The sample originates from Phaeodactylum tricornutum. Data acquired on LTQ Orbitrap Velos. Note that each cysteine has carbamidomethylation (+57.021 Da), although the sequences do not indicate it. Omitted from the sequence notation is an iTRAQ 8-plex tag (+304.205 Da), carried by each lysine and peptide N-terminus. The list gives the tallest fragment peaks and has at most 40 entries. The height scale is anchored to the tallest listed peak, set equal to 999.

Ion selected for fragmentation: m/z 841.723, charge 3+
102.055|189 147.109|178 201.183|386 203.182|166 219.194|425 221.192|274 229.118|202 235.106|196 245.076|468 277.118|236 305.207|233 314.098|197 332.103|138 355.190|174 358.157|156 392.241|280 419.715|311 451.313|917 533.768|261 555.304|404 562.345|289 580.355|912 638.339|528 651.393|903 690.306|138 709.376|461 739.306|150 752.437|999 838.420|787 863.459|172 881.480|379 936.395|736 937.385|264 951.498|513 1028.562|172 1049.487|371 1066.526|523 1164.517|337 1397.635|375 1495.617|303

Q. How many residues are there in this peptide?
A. 16 residues long.

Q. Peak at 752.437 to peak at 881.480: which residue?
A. The residue mass of glutamate (E) is 129.043, which matches the gap of 129.043.

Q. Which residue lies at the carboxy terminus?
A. Lysine [K].

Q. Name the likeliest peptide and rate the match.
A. SYT[+79.9663]AELDESDFETAEK [firm]

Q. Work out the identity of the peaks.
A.
- y1, 451.313
- y2, 580.355
- y3, 651.393
- y4, 752.437
- y5, 881.480
- y6, 1028.562
- b1, 392.241
- b2, 555.304
- b5, 936.395
- b6, 1049.487
- b7, 1164.517
- b10, 1495.617
- y2-H2O, 562.345
- y5-H2O, 863.459
- b3-H3PO4, 638.339
- b4-H3PO4, 709.376
- b5-H3PO4, 838.420
- b6-H3PO4, 951.498
- b7-H3PO4, 1066.526
- b10-H3PO4, 1397.635
- internal-LD, 229.118
- internal-DE, 245.076
- internal-FE, 277.118
- internal-DES-H2O, 314.098
- internal-DES, 332.103
- internal-ELD, 358.157
- imm(E), 102.055
- tag ion, 305.207
- b5 13C, 937.385

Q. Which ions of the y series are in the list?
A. y1, y2, y3, y4, y5 and y6.

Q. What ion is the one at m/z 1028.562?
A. The signal at m/z 1028.562 corresponds to y6, namely the last 6 residues (FETAEK), charge 1+.

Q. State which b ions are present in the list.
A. b1, b2, b5, b6, b7 and b10.